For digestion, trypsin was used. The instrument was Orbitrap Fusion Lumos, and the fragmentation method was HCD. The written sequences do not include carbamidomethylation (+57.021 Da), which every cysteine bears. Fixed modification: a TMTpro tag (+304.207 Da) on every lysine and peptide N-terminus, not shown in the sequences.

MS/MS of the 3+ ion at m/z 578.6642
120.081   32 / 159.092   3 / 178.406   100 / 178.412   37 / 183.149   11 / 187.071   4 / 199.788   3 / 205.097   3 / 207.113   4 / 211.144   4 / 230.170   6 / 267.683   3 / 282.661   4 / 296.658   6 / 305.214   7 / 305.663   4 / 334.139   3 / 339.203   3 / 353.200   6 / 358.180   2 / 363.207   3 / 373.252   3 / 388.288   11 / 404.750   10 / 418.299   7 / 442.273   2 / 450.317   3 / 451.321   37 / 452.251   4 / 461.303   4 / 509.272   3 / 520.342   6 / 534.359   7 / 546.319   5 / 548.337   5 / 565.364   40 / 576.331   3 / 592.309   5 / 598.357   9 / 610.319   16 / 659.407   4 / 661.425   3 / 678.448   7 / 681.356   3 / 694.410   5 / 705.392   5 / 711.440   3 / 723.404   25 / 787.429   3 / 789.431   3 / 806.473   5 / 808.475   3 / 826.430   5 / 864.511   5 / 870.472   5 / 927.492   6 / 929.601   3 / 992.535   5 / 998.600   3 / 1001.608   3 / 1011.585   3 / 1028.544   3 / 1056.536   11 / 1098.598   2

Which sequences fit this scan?
  M[+15.9949]GTLFGELNK (firm, 99%)

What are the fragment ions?
  120.081 imm. F
  305.214 cleaved tag
  334.139 internal FGE
  451.321 y1
  452.251 b1
  509.272 b2
  546.319 b3-CH4SO
  548.337 y2-NH3
  565.364 y2
  592.309 b3-H2O
  610.319 b3
  659.407 b4-CH4SO
  661.425 y3-NH3
  678.448 y3
  705.392 b4-H2O
  723.404 b4
  806.473 b5-CH4SO
  864.511 y5
  870.472 b5
  927.492 b6
  992.535 b7-CH4SO
  1011.585 y6
  1028.544 a7
  1056.536 b7

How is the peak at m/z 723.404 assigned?
m/z 723.404, ion b4, the first 4 residues (MGTL), charge 1+.

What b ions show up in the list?
b1, b2, b3, b4, b5, b6 and b7.